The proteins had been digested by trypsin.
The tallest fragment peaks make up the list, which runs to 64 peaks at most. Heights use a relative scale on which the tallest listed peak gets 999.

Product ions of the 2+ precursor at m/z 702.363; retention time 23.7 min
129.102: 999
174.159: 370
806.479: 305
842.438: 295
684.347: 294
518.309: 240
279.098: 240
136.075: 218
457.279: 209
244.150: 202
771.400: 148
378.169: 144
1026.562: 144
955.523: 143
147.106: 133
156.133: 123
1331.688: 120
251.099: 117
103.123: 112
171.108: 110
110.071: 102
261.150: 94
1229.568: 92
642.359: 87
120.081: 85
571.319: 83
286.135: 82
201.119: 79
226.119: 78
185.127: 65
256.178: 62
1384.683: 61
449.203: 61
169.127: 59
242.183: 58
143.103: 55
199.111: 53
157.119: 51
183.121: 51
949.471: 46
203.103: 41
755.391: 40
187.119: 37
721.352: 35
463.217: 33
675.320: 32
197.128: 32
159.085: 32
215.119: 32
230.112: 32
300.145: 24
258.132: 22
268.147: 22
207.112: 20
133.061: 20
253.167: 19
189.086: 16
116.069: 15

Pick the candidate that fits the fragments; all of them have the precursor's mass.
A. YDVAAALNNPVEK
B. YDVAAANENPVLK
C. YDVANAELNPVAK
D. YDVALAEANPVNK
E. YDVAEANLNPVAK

Option D, YDVALAEANPVNK. Matched b and y ions per candidate: 5 for A, 5 for B, 5 for C, 10 for D and 5 for E.

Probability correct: 99%
Fragment assignments: y4 457.279, y5 571.319, y6 642.359, y7 771.400, y8 842.438, y9 955.523, y10 1026.562, b2 279.098, b3 378.169, b4 449.203, y1-H2O 129.102, Imm-Y 136.075